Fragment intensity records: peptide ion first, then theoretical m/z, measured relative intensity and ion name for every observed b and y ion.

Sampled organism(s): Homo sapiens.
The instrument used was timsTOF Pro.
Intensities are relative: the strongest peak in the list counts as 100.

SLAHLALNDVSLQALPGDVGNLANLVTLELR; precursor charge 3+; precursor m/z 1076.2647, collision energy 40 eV
mz:288.20 ab:62.2 ann:y(2)
mz:417.25 ab:37.3 ann:y(3)
mz:468.25 ab:54.1 ann:b(9)++
mz:530.33 ab:38.4 ann:y(4)
mz:561.30 ab:36.8 ann:b(11)++
mz:593.34 ab:12.4 ann:b(6)
mz:631.38 ab:22.2 ann:y(5)
mz:656.88 ab:42.2 ann:y(12)++
mz:681.87 ab:46.5 ann:b(13)++
mz:706.42 ab:63.2 ann:b(7)
mz:717.39 ab:87.5 ann:b(14)++
mz:730.45 ab:37.8 ann:y(6)
mz:773.93 ab:100.0 ann:b(15)++
mz:840.97 ab:50.3 ann:y(16)++
mz:843.53 ab:33.0 ann:y(7)
mz:897.51 ab:54.1 ann:y(17)++
mz:933.03 ab:36.2 ann:y(18)++
mz:935.49 ab:20.5 ann:b(9)
mz:957.57 ab:28.1 ann:y(8)
mz:958.02 ab:38.4 ann:b(19)++
mz:986.53 ab:33.0 ann:b(20)++
mz:997.06 ab:50.8 ann:y(19)++
mz:1028.61 ab:17.8 ann:y(9)
mz:1034.56 ab:13.5 ann:b(10)
mz:1100.09 ab:36.8 ann:b(22)++
mz:1121.59 ab:27.6 ann:b(11)
mz:1234.68 ab:29.7 ann:b(12)
mz:1255.74 ab:10.8 ann:y(11)
mz:1312.76 ab:29.2 ann:y(12)
mz:1433.77 ab:22.7 ann:b(14)
mz:1680.93 ab:17.3 ann:y(16)

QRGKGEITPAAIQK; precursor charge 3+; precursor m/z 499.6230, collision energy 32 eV
mz:285.17 ab:64.5 ann:b(2)
mz:314.19 ab:100.0 ann:y(6)++
mz:342.19 ab:78.5 ann:b(3)
mz:388.26 ab:91.6 ann:y(3)
mz:435.74 ab:71.0 ann:b(8)++
mz:459.29 ab:93.5 ann:y(4)
mz:470.28 ab:50.5 ann:b(4)
mz:627.38 ab:38.3 ann:y(6)
mz:656.35 ab:51.4 ann:b(6)
mz:728.43 ab:48.6 ann:y(7)

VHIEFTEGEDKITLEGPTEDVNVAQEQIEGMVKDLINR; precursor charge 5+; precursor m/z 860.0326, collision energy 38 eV
mz:515.33 ab:52.6 ann:y(4)
mz:523.29 ab:82.5 ann:y(9)++
mz:587.82 ab:63.6 ann:y(10)++
mz:626.33 ab:37.7 ann:b(5)
mz:699.85 ab:44.8 ann:b(12)++
mz:836.94 ab:100.0 ann:y(14)++
mz:871.44 ab:64.3 ann:b(15)++
mz:899.95 ab:52.0 ann:b(16)++
mz:921.99 ab:55.9 ann:y(16)++
mz:979.01 ab:48.0 ann:y(17)++
mz:988.56 ab:53.2 ann:y(8)
mz:999.00 ab:42.2 ann:b(18)++
mz:1028.55 ab:40.9 ann:y(18)++
mz:1045.58 ab:24.7 ann:y(9)
mz:1121.03 ab:43.5 ann:b(20)++
mz:1157.51 ab:17.5 ann:b(10)
mz:1170.57 ab:50.6 ann:b(21)++

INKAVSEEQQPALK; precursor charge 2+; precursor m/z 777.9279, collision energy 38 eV
mz:356.23 ab:52.8 ann:b(3)
mz:427.27 ab:64.2 ann:b(4)
mz:428.29 ab:16.3 ann:y(4)
mz:526.33 ab:55.3 ann:b(5)
mz:556.35 ab:71.5 ann:y(5)
mz:684.40 ab:61.8 ann:y(6)
mz:813.45 ab:43.9 ann:y(7)
mz:871.45 ab:35.0 ann:b(8)
mz:942.49 ab:35.0 ann:y(8)
mz:1029.52 ab:39.8 ann:y(9)
mz:1127.57 ab:7.3 ann:b(10)
mz:1128.59 ab:100.0 ann:y(10)
mz:1199.63 ab:69.9 ann:y(11)
mz:1327.72 ab:50.4 ann:y(12)

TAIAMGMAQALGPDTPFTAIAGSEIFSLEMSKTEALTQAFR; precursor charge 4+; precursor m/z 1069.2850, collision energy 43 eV
mz:286.18 ab:87.1 ann:b(3)
mz:322.19 ab:30.2 ann:y(2)
mz:357.21 ab:32.7 ann:b(4)
mz:488.25 ab:45.0 ann:b(5)
mz:545.28 ab:31.7 ann:b(6)
mz:622.33 ab:27.2 ann:y(5)
mz:676.32 ab:48.0 ann:b(7)
mz:735.41 ab:37.6 ann:y(6)
mz:747.35 ab:55.5 ann:b(8)
mz:806.45 ab:24.8 ann:y(7)
mz:856.44 ab:50.0 ann:y(15)++
mz:875.41 ab:16.8 ann:b(9)
mz:929.97 ab:35.2 ann:y(16)++
mz:935.49 ab:20.8 ann:y(8)
mz:946.45 ab:27.2 ann:b(10)
mz:986.51 ab:38.6 ann:y(17)++
mz:1059.53 ab:59.9 ann:b(11)
mz:1094.55 ab:41.1 ann:y(19)++
mz:1116.55 ab:38.6 ann:b(12)
mz:1123.06 ab:49.0 ann:y(20)++
mz:1158.58 ab:62.9 ann:y(21)++
mz:1164.64 ab:8.9 ann:y(10)
mz:1215.12 ab:50.5 ann:y(22)++
mz:1250.64 ab:100.0 ann:y(23)++
mz:1251.67 ab:15.8 ann:y(11)
mz:1301.17 ab:37.1 ann:y(24)++
mz:1374.70 ab:40.1 ann:y(25)++
mz:1382.71 ab:14.4 ann:y(12)
mz:1423.23 ab:32.2 ann:y(26)++
mz:1429.68 ab:20.8 ann:b(15)

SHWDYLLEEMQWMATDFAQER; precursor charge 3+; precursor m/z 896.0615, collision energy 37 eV
mz:432.22 ab:53.0 ann:y(3)
mz:503.26 ab:29.9 ann:y(4)
mz:522.74 ab:56.1 ann:b(8)++
mz:526.20 ab:14.6 ann:b(4)
mz:587.26 ab:48.8 ann:b(9)++
mz:627.78 ab:50.0 ann:y(10)++
mz:650.33 ab:13.4 ann:y(5)
mz:652.78 ab:60.4 ann:b(10)++
mz:689.27 ab:55.5 ann:b(5)
mz:716.81 ab:36.6 ann:b(11)++
mz:757.33 ab:34.2 ann:y(12)++
mz:765.35 ab:100.0 ann:y(6)
mz:802.35 ab:32.9 ann:b(6)
mz:809.85 ab:46.3 ann:b(12)++
mz:866.40 ab:14.0 ann:y(7)
mz:875.37 ab:45.7 ann:b(13)++
mz:910.89 ab:43.9 ann:b(14)++
mz:915.44 ab:64.0 ann:b(7)
mz:937.44 ab:41.5 ann:y(8)
mz:1044.48 ab:36.0 ann:b(8)
mz:1068.48 ab:32.9 ann:y(9)
mz:1173.52 ab:46.9 ann:b(9)
mz:1254.56 ab:30.5 ann:y(10)
mz:1256.53 ab:54.9 ann:b(20)++
mz:1432.62 ab:29.3 ann:b(11)

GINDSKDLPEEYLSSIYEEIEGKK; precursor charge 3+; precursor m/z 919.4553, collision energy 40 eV
mz:498.26 ab:100.0 ann:y(8)++
mz:535.26 ab:52.7 ann:b(10)++
mz:599.78 ab:69.3 ann:b(11)++
mz:615.31 ab:78.8 ann:b(6)
mz:681.31 ab:63.8 ann:b(12)++
mz:737.86 ab:52.7 ann:b(13)++
mz:779.90 ab:88.2 ann:y(13)++
mz:781.37 ab:45.7 ann:b(14)++
mz:832.44 ab:34.6 ann:y(7)
mz:843.42 ab:41.7 ann:b(8)
mz:844.42 ab:44.9 ann:y(14)++
mz:881.43 ab:25.2 ann:b(16)++
mz:940.47 ab:42.5 ann:b(9)
mz:995.50 ab:73.2 ann:y(8)
mz:1014.01 ab:84.2 ann:y(17)++
mz:1108.59 ab:8.7 ann:y(9)
mz:1195.62 ab:46.5 ann:y(10)
mz:1198.56 ab:29.9 ann:b(11)
mz:1282.65 ab:52.7 ann:y(11)

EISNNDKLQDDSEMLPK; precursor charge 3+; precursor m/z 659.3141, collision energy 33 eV
mz:244.17 ab:77.3 ann:y(2)
mz:357.25 ab:75.5 ann:y(3)
mz:488.29 ab:66.0 ann:y(4)
mz:579.28 ab:8.5 ann:b(10)++
mz:704.36 ab:87.7 ann:y(6)
mz:709.85 ab:100.0 ann:y(12)++
mz:766.87 ab:23.6 ann:y(13)++
mz:819.39 ab:46.2 ann:y(7)
mz:867.40 ab:80.2 ann:y(15)++
mz:934.42 ab:18.9 ann:y(8)
mz:1062.48 ab:66.0 ann:y(9)

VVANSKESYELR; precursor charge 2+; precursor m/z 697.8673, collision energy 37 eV
mz:288.20 ab:69.6 ann:y(2)
mz:384.22 ab:69.6 ann:b(4)
mz:471.26 ab:100.0 ann:b(5)
mz:580.31 ab:31.6 ann:y(4)
mz:667.34 ab:63.3 ann:y(5)
mz:728.39 ab:21.5 ann:b(7)
mz:796.38 ab:81.0 ann:y(6)
mz:815.43 ab:42.4 ann:b(8)
mz:924.48 ab:48.1 ann:y(7)
mz:1011.51 ab:49.4 ann:y(8)
mz:1125.55 ab:12.0 ann:y(9)
mz:1196.59 ab:19.0 ann:y(10)